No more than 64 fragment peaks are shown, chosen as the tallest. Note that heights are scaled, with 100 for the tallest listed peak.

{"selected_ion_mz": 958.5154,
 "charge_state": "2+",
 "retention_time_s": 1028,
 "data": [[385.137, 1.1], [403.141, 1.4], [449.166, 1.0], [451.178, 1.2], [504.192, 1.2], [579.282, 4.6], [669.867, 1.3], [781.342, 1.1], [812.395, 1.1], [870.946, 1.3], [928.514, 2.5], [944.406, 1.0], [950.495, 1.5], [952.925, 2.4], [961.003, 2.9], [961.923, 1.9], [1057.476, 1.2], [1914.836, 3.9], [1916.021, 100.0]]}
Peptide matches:
  STFDKPLAQVQLQDVAR	60%
  something unlisted	40%
What each peak is:
y8: 928.514
b4: 451.178
b5: 579.282
precursor: 1916.021

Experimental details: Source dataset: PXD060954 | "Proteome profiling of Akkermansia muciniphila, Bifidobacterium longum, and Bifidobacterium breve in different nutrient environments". Organism: Akkermansia muciniphila ATCC BAA-835. Conditions of this sample: strain: ATCC BAA-835; treatment: monoculture; medium: BHI base medium; material: cell pellet; time: 24 h. The proteins had been digested by trypsin. The instrument used was timsTOF Pro.